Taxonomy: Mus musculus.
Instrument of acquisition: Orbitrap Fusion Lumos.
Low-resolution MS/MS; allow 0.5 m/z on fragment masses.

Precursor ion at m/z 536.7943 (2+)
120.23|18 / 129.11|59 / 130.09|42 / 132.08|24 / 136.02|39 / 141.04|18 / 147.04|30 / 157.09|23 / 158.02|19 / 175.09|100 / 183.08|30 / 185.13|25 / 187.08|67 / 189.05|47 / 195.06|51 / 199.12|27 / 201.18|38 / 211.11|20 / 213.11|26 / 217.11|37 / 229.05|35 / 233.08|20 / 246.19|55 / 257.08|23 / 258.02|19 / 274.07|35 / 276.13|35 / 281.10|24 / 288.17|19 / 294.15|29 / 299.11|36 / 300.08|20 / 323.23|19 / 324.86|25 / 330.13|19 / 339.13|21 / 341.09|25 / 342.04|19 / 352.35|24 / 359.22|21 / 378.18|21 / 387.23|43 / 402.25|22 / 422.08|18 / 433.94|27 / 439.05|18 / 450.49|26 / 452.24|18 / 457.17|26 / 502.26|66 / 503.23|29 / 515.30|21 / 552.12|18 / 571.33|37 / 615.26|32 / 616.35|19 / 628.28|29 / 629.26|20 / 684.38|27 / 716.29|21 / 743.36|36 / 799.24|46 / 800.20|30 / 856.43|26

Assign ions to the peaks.
y1 or a2 (189.05) | b2-H2O (199.12) | b2 (217.11) | a3 (246.19) | b3 (274.07) | y2 (288.17) | y3 (387.23) | b5 (502.26) | b5 M+1 (503.23) | y5 (571.33) | b6 (615.26) | y7 (799.24) | y7 M+1 (800.20) | y8 (856.43)

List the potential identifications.
1. CIGNNLAVVK[Acetyl] 99%

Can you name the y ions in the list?
y2, y3, y5, y7 and y8.

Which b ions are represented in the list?
b2, b3, b5 and b6.

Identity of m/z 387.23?
You are looking at y3 at m/z 387.23, which corresponds to the last 3 residues (VVK), charge 1+.

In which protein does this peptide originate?
Spermatogenesis-associated protein 1 (Spata1, Q9D5R4), residues 80 to 89.